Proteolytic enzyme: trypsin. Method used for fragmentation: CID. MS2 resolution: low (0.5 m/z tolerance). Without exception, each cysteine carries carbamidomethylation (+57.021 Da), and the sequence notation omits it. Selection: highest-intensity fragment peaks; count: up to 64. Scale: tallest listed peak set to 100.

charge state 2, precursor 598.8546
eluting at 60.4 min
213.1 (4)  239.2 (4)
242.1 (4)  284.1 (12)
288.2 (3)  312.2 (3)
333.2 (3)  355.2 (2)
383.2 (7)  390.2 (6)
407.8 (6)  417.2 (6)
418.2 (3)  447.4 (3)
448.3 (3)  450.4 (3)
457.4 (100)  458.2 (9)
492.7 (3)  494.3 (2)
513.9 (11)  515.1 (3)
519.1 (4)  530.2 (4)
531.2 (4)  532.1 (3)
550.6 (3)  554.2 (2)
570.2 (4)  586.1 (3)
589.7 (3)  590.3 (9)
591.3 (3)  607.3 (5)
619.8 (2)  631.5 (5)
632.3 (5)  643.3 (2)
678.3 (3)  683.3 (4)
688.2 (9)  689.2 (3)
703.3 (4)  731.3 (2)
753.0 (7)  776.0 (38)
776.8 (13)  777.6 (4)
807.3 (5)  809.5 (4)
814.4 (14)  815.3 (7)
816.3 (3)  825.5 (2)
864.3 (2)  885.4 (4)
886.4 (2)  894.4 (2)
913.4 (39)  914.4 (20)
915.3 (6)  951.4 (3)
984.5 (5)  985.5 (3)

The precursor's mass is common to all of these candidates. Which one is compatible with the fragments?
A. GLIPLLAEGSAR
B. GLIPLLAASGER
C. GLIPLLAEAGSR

GLIPLLAEGSAR, choice A. Matched fragment ions of the b and y series: 17 for A, 13 for B and 14 for C.

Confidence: secure
Peak labels: 333.2 = y_3, 390.2 = y_4, 519.1 = y_5, 703.3 = y_7, 913.4 = y_9, 457.4 = y_9^2+, 513.9 = y_10^2+, 284.1 = b_3, 494.3 = b_5, 607.3 = b_6, 678.3 = b_7, 864.3 = b_9, 951.4 = b_10, 914.4 = y_9 isotope